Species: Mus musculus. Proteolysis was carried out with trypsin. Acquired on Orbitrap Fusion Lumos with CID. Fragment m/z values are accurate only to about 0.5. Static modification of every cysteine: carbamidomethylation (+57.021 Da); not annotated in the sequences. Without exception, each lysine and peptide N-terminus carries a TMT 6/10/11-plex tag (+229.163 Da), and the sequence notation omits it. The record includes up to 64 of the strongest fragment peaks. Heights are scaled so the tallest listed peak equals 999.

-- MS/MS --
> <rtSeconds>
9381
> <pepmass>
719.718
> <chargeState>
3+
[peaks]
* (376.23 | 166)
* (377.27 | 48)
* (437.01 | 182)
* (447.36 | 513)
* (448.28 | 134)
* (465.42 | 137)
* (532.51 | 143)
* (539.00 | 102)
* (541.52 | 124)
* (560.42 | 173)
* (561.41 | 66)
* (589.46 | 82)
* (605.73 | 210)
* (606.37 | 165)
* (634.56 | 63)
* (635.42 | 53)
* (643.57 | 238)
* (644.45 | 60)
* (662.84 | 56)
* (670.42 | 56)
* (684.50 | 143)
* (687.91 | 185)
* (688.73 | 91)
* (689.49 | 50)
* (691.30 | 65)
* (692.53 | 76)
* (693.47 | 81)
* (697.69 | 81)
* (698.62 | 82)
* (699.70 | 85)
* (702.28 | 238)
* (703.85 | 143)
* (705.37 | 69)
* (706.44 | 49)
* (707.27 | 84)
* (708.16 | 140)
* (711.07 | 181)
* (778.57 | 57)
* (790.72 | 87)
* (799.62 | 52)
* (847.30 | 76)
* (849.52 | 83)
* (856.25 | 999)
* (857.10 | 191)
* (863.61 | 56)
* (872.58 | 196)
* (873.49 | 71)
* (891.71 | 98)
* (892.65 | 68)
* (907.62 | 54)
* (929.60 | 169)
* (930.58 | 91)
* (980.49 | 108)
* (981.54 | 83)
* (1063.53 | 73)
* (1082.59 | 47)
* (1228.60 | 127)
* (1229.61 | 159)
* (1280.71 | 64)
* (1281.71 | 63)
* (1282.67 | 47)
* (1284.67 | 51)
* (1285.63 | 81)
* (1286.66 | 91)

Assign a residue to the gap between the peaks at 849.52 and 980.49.
Gap 130.97: methionine (M), residue mass 131.04.

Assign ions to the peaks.
y1 (376.23) | y2 (447.36) | y3 (560.42) | y6 (872.58) | y6^2+ (437.01) | y7 (929.60) | y7^2+ (465.42) | y8^2+ (539.00) | y9^2+ (589.46) | b4 (707.27) | b6 (849.52) | b7 (980.49) | b8^2+ (541.52) | b9 (1228.60) | b10 (1285.63) | b10^2+ (643.57) | b13^2+ (799.62) | b14^2+ (856.25) | b15^2+ (891.71) | y4-H2O (670.42) | b8-H2O (1063.53) | b8-H2O^2+ (532.51) | y1 isotope (377.27) | y2 isotope (448.28) | y3 isotope (561.41) | y6 isotope (873.49) | y7 isotope (930.58) | b7 isotope (981.54)

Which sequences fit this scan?
1) AQYDAAMTFGPSQIAK, 0.99

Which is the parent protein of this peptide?
Arylsulfatase A (Arsa, P50428), residues 463 to 478.